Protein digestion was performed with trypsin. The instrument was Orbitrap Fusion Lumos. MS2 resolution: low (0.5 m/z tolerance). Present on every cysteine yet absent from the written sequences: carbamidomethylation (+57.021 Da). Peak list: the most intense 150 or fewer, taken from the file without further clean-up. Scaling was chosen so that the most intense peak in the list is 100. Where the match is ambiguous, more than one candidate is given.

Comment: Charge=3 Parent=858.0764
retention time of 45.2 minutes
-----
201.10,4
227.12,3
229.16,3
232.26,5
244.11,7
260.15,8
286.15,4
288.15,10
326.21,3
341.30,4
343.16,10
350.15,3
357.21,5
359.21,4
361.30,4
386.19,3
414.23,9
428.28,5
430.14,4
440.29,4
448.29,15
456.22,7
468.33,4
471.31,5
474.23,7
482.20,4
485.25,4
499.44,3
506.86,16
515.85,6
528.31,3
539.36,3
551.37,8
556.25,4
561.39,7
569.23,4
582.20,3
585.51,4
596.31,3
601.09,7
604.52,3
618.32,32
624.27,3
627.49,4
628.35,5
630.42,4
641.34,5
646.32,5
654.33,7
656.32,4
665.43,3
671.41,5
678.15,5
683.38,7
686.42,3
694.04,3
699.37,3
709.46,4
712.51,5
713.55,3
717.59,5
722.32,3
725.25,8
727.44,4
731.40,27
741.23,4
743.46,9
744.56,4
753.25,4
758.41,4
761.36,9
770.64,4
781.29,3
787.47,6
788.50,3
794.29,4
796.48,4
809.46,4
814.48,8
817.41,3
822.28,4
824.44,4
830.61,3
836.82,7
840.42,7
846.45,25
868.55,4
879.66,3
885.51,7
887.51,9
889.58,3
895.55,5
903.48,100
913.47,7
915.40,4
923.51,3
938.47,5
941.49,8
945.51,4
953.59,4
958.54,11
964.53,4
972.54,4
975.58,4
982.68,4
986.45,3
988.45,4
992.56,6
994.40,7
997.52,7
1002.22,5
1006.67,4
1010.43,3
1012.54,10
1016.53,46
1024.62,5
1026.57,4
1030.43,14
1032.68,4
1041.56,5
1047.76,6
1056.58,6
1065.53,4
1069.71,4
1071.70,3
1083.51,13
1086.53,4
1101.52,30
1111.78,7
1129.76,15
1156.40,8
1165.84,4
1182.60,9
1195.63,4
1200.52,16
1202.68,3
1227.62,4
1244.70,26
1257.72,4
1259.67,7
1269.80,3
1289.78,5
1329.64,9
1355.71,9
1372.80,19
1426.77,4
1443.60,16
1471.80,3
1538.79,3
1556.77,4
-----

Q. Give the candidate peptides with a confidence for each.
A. TWADGDDPTAAVQDLLGDLGLSEGR (99%)

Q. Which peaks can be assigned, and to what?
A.
* 361.30 = y3
* 448.29 = y4
* 561.39 = y5
* 618.32 = y6
* 731.40 = y7
* 846.45 = y8
* 903.48 = y9
* 1016.53 = y10
* 1129.76 = y11
* 1244.70 = y12
* 1372.80 = y13
* 1471.80 = y14
* 288.15 = b2
* 359.21 = b3
* 474.23 = b4
* 646.32 = b6
* 761.36 = b7
* 1030.43 = b10
* 1101.52 = b11
* 1200.52 = b12
* 1443.60 = b14
* 1556.77 = b15
* 343.16 = y3-H2O
* 1355.71 = y13-NH3
* 456.22 = b4-H2O
* 1083.51 = b11-H2O
* 1182.60 = b12-H2O
* 260.15 = a2
* 1012.54 = y20-H2O++ or b10-H2O

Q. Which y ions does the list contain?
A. y3, y4, y5, y6, y7, y8, y9, y10, y11, y12, y13 and y14.

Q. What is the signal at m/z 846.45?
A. For m/z 846.45, the assignment is y8: the last 8 residues (DLGLSEGR), charge 1+.

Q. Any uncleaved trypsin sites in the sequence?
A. The peptide contains none.